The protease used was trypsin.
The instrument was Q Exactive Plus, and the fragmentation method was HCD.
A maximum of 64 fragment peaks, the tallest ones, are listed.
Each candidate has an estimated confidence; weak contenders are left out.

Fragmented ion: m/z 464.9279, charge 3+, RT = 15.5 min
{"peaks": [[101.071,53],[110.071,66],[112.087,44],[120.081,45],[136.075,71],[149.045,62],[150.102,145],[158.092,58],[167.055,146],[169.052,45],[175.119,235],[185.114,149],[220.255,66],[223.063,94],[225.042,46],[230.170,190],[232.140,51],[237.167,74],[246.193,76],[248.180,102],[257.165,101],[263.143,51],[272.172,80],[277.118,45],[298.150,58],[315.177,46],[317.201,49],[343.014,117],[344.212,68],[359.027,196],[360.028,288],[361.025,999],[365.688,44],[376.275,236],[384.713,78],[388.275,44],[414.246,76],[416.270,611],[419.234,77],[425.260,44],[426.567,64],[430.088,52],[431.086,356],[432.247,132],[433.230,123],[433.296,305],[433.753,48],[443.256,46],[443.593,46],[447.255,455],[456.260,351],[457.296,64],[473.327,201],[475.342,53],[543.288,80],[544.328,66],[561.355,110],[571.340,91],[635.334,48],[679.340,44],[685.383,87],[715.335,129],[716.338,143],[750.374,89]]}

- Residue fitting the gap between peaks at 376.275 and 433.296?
  The spacing of 57.021 matches glycine (G), whose residue mass is 57.021.

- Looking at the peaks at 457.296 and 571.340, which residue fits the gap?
  The match is asparagine (N): gap 114.044, residue mass 114.043.

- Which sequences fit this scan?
  [+229.1629]-NLNNM[+15.9949]QGK[+229.1629]
Est. probability: 99%

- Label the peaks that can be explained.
  101.071 → imm(Q)
230.170 → whole tag
344.212 → b1
376.275 → y1
416.270 → y2-NH3
433.296 → y2
443.593 → precursor-CH4SO^3+
457.296 → b2
544.328 → y3-NH3
561.355 → y3
571.340 → b3
685.383 → b4

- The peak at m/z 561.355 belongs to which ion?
  m/z 561.355 corresponds to y3, i.e. the last 3 residues (QGK), charge 1+.

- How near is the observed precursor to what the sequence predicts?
  The expected m/z is 464.9272, making the error +1.6 ppm.

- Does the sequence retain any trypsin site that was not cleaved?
  Zero missed sites.